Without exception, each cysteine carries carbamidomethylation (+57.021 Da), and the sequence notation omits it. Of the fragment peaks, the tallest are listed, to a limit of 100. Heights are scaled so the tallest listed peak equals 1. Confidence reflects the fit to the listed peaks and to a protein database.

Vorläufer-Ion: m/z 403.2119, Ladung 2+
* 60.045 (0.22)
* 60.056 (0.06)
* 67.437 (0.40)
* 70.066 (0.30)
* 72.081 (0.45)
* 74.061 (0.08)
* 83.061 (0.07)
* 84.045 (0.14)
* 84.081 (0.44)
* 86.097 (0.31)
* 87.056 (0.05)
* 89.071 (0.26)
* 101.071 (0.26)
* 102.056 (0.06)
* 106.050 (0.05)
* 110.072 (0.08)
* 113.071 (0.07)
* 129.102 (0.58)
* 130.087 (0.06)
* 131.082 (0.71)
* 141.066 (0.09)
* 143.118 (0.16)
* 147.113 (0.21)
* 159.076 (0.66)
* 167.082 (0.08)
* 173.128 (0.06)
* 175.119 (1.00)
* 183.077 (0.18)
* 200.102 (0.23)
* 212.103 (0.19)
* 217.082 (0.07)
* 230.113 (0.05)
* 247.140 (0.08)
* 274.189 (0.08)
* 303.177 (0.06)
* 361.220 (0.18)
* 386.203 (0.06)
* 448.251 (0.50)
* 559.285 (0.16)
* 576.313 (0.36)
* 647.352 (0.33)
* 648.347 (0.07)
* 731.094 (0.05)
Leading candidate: ASAQSSVR [confident, 99%]
Modified residues: none
Elemental formula: C31H56N12O13
Error: +0.3 ppm
Intensity explained: 59%
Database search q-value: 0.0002
Protein: Arf-GAP with coiled-coil, ANK repeat and PH domain-containing protein 2 (ACAP2, Q15057)
Position in protein: 552-559
Organism: Homo sapiens
Precursor neutral mass: 804.409 Da
Order not shown by the fragments: A1-S2
Matched peaks: 60.045 imm. S; 72.081 imm. V; 84.045 imm. Q-NH3; 101.071 imm. Q; 131.082 a2; 141.066 b2-H2O; 159.076 b2; 175.119 y1; 200.102 int. AQ; 212.103 b3-H2O; 230.113 b3; 274.189 y2; 361.220 y3; 448.251 y4; 559.285 y5-NH3; 576.313 y5; 647.352 y6

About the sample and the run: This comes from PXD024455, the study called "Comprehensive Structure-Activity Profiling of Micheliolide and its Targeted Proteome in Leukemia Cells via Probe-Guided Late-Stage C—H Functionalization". Biological source: Homo sapiens. Experimental condition: strain: M9-ENL1; material: cell lysate; extract: neutravidin pull-down with biotinylated micheliolide probe. Proteolysis: trypsin. Setup: Q Exactive Plus, HCD.